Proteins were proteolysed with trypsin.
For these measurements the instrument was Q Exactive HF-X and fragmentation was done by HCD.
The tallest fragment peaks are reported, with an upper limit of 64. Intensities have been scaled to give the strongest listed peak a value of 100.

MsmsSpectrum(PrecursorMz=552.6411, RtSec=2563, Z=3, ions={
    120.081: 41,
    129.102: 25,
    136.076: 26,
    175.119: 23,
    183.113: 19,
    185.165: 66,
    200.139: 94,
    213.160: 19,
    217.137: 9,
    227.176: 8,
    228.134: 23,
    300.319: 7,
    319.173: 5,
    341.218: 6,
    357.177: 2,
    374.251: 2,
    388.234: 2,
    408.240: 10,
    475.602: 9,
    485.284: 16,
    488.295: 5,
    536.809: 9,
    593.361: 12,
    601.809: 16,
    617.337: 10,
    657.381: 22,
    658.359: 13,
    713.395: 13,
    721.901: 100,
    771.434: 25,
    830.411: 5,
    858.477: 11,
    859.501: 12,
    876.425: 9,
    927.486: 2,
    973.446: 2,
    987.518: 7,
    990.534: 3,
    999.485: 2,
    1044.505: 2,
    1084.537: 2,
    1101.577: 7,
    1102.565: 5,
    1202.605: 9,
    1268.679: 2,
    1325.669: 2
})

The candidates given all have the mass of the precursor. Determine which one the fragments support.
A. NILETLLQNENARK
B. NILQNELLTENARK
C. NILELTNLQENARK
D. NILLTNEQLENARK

NILLTNEQLENARK (D). b and y ion matches: 7 for A, 7 for B, 8 for C and 12 for D.

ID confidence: firm
Labelled peaks: 129.102 -> y1-H2O, 200.139 -> a2, 228.134 -> b2, 341.218 -> b3, 357.177 -> int(LEN), 374.251 -> y3, 488.295 -> y4, 601.809 -> y10++, 617.337 -> y5, 658.359 -> y11++, 713.395 -> y6-NH3, 771.434 -> y13++, 858.477 -> y7, 987.518 -> y8, 1084.537 -> y9-NH3, 1101.577 -> y9, 1202.605 -> y10